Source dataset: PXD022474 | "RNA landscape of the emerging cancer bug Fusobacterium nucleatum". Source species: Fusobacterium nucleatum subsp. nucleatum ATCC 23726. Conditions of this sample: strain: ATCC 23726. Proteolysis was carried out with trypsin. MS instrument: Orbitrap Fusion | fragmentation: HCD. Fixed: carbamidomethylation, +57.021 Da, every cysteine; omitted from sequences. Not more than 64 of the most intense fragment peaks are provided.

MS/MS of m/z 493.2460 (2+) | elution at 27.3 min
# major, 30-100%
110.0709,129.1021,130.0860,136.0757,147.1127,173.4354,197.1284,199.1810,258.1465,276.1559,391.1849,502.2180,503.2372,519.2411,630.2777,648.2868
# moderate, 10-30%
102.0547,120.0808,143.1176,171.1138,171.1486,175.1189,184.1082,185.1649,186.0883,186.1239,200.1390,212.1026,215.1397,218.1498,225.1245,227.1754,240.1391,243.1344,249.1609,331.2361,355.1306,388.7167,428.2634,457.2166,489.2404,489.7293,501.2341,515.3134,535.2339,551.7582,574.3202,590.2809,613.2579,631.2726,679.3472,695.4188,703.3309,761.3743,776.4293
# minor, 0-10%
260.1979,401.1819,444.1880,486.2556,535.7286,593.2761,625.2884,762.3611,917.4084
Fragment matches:
147.1127 → y1 +K
276.1559 → y2 +E
391.1849 → y3 +D
519.2411 → y4 +Q
648.2868 → y5 +E
761.3743 → y6 +L
225.1245 → b2 +[Gln->pyro-Glu]-QL
129.1021 → y1-H2O
130.0860 → y1-NH3
258.1465 → y2-H2O
501.2341 → y4-H2O
502.2180 → y4-NH3
630.2777 → y5-H2O
197.1284 → a2
102.0547 → Imm-E
Proposed peptide: [Gln->pyro-Glu]-QLLEQDEK
Probability: 99%
Modifications: cyclisation to pyroglutamate on the N-terminus; Molecular formula: C42H68N10O17; Theoretical neutral mass: 984.4764 Da; Mass error: +1.1 ppm; Matched intensity: 43%; Source protein: UDP-N-acetylglucosamine 4,6-dehydratase (pseB, D5RFG3); Position in protein: 188-195; Neutral mass: 984.477 Da